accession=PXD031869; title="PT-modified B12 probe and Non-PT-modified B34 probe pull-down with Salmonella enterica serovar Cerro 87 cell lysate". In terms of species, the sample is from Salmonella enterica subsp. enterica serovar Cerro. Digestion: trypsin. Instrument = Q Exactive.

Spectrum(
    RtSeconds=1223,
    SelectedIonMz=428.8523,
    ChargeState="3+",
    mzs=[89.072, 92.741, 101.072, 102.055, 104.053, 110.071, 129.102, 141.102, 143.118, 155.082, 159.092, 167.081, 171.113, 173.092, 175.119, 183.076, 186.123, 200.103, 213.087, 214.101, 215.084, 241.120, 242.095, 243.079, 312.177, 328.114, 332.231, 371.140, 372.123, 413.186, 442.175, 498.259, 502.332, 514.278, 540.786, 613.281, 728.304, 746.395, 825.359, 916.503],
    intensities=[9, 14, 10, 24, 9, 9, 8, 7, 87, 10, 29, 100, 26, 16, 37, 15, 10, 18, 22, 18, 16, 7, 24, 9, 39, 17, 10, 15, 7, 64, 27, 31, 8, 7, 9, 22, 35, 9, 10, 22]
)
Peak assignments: {"101.072": "a1", "102.055": "immonium E", "104.053": "immonium M", "110.071": "immonium H", "159.092": "immonium W", "175.119": "y1", "213.087": "int PD", "241.120": "y3-NH3++", "242.095": "b2-H2O", "243.079": "b2-NH3", "312.177": "y2", "328.114": "int PDD", "371.140": "b3-H2O", "372.123": "b3-NH3", "413.186": "y6++", "442.175": "b4-H2O", "498.259": "y3", "613.281": "y4", "728.304": "y5", "825.359": "y6"}
Suggested sequence: QMEAPDDWHR
Assignment confidence: 0.99
Formula: C54H77N17O18S; Calculated mass: 1283.5353 Da; Bonds covered: 6 of 9; Observed mass: 1283.535 Da